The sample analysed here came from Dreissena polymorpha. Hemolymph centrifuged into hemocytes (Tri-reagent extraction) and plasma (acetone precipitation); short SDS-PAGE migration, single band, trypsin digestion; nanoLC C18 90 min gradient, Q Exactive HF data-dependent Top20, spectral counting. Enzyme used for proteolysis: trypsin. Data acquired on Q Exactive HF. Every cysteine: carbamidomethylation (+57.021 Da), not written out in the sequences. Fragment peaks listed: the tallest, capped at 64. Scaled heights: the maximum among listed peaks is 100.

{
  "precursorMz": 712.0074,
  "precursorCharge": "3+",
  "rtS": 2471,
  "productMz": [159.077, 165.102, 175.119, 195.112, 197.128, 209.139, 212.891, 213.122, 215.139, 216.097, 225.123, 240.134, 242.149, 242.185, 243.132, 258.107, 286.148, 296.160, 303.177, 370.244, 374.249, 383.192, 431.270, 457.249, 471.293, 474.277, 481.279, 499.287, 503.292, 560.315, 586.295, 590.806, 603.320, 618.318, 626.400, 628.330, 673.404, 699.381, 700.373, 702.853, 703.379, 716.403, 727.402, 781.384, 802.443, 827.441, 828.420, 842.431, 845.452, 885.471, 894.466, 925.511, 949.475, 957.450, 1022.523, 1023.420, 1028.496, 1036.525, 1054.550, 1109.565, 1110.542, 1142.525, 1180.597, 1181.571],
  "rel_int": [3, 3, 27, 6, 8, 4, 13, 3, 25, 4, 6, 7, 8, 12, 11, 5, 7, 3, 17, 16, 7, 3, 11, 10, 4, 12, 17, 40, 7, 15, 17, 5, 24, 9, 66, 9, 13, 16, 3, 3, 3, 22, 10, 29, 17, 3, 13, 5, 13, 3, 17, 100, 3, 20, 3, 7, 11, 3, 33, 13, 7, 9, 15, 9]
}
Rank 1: KLQEEVDDANM[Oxidation]ELEK[Carbamyl]QR (0.90)
Monoisotopic mass: 2133.0008 Da | Bond coverage: 15 of 16 | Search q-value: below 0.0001 | Protein: Myosin motor domain-containing protein (DPMN_026642, A0A9D4RDQ0) | Protein positions: 1317-1333 | Observed mass: 2133.000 Da | Order not fixed by the main ion series: K1-L2
Peak identities: 499.29 is b4, 175.12 is y1, 603.32 is y4, 716.40 is y5, 957.45 is b8, 303.18 is y2, 481.28 is b4-H2O, 586.30 is y4-NH3, 699.38 is y5-NH3, 370.24 is b3, 828.42 is y6-NH3, 845.45 is y6, 474.28 is y3, 242.19 is b2, 1028.50 is b9, 457.25 is y3-NH3, 727.40 is b6, 1142.53 is b10, 628.33 is b5, 286.15 is y2-NH3, 842.43 is b7, 471.29 is a4, 827.44 is y6-H2O